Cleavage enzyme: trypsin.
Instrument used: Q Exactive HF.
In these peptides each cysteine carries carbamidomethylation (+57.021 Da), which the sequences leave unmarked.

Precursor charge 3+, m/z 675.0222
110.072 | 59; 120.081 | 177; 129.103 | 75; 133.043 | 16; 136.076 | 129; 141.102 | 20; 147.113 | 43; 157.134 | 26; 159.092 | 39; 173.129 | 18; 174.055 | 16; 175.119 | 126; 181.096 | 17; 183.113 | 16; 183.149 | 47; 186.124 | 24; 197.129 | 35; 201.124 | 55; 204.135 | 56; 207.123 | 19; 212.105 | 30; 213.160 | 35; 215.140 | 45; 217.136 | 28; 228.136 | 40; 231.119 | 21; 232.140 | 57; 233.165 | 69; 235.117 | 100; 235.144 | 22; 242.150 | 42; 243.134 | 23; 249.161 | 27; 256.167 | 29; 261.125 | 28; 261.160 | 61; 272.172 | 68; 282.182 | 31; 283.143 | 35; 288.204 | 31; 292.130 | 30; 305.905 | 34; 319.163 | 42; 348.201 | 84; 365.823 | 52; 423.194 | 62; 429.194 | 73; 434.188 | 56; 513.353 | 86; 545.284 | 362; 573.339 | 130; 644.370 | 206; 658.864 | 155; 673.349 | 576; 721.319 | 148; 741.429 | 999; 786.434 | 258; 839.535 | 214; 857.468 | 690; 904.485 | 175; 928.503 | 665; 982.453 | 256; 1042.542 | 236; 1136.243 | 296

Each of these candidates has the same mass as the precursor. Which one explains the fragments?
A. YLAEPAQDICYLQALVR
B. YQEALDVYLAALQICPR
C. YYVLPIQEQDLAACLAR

B, which is YQEALDVYLAALQICPR. Compare the matched b and y ions: 1 for A, 9 for B and 1 for C.

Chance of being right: 0.90
Fragment ions: 857.468 y7, 928.503 y8, 673.349 y5, 545.284 y4, 786.434 y6, 982.453 b8, 136.076 imm. Y, 175.119 y1, 272.172 y2, 242.150 internal LQ, 292.130 b2, 256.167 internal LAA, 133.043 imm. C(cam)